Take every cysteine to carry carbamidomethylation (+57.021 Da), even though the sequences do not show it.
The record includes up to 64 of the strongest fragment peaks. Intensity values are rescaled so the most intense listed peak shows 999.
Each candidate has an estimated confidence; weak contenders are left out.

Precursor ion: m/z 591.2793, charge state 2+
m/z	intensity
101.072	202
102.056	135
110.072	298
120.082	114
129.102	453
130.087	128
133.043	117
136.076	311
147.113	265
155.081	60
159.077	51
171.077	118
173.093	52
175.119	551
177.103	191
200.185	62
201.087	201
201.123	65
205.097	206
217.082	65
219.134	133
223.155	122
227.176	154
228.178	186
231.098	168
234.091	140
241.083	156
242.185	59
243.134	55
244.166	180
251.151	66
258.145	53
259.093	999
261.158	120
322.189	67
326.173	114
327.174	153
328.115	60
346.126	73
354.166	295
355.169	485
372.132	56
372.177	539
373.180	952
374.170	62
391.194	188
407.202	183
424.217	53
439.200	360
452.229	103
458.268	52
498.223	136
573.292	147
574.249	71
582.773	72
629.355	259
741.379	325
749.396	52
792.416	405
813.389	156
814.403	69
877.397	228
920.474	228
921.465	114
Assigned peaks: 101.07 -> Imm-Q, 110.07 -> Imm-H, 120.08 -> Imm-F, 133.04 -> a1, 136.08 -> Imm-Y, 175.12 -> y1, 234.09 -> a2, 322.19 -> y2, 372.13 -> b3-H2O, 452.23 -> y7-NH3++, 582.77 -> precursor-NH3++, 629.36 -> y5, 792.42 -> y6, 920.47 -> y7
Ranked matches:
* CTQYGHIFR | secure, 99%
Modified residues: only the fixed ones; Formula: C52H76N16O14S; Calculated mass: 1180.5448 Da; Mass error: -0.6 ppm; Bonds covered: 5 of 8; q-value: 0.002; Cleavage: one end was not made by the enzyme; Order not shown by the fragments: C1-T2, G5-I7

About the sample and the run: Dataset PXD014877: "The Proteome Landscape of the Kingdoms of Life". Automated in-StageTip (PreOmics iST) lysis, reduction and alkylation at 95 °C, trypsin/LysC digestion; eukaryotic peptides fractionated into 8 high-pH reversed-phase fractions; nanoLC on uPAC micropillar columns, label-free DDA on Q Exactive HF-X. The sample: organism: Gallus gallus; fraction: high-pH fraction 7. Digestion enzyme: trypsin. Acquired with HCD fragmentation.